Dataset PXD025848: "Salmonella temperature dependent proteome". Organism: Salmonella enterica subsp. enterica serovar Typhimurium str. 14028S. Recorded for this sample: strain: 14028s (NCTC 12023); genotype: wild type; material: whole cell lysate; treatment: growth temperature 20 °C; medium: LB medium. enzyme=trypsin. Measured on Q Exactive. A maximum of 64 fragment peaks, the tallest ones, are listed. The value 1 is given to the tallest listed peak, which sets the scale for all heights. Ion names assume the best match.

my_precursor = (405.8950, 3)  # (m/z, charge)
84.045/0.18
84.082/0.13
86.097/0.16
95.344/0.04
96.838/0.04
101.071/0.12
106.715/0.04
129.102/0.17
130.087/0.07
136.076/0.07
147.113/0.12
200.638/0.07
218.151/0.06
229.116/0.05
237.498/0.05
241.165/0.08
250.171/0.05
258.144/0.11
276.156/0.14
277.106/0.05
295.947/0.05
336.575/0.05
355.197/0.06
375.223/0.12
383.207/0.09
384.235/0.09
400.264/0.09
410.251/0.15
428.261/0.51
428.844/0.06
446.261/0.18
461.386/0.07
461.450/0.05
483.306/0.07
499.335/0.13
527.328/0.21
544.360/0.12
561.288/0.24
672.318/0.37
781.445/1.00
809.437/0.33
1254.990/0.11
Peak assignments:
- 147.113: y1 +K
- 276.156: y2 +E
- 375.223: y3 +V
- 446.261: y4 +A
- 561.288: y5 +D
- 428.261: b4
- 527.328: b5 +V
- 129.102: y1-H2O
- 130.087: y1-NH3
- 258.144: y2-H2O
- 672.318: y6-NH3
- 410.251: b4-H2O
- 400.264: a4
- 499.335: a5
- 84.045: Imm-E-H2O
- 84.082: Imm-K-NH3
- 101.071: Imm-Q
ID: ARVTVQDAVEK
Reliability: 0.99
Elemental formula: C51H90N16O18
Calculated mass: 1214.6619 Da
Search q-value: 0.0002
Measured neutral mass: 1214.663 Da